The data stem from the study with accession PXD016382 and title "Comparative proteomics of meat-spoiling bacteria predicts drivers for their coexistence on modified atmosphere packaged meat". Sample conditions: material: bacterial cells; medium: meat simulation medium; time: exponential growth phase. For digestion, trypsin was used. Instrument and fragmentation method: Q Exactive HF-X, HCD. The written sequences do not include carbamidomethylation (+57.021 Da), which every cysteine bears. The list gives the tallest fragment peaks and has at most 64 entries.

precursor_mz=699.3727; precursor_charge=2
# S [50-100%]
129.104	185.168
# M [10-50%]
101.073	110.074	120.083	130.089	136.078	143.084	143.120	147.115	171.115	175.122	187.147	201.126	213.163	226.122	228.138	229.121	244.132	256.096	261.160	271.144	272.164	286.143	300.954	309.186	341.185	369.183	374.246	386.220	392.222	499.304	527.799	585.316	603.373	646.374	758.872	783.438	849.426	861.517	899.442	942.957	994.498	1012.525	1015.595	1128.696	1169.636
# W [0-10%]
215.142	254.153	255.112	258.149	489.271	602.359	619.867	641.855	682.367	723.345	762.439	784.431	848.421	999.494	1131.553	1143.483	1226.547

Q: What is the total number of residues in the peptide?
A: Peptide length = 12 residues.

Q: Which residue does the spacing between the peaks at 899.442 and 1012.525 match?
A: The peaks are 113.083 apart, matching leucine or isoleucine (L/I) with residue mass 113.084.

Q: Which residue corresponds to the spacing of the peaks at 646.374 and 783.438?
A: Here the gap is 137.064, a match for histidine (H) with its residue mass of 137.059.

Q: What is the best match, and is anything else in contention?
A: DLN[Deamidated]GTIHFIPNR [confident]

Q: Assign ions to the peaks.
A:
H immonium 110.074
F immonium 120.083
y1 175.122
a2 201.126
b2 229.121
int. GTI-H2O 254.153
int. GTI 272.164
int. LN[Deamidated]G 286.143
y3 386.220
y6^2 392.222
y4 499.304
y9^2 527.799
y10^2 585.316
y11^2 641.855
y5 646.374
y6 783.438
b8 899.442
b9 1012.525
y10 1169.636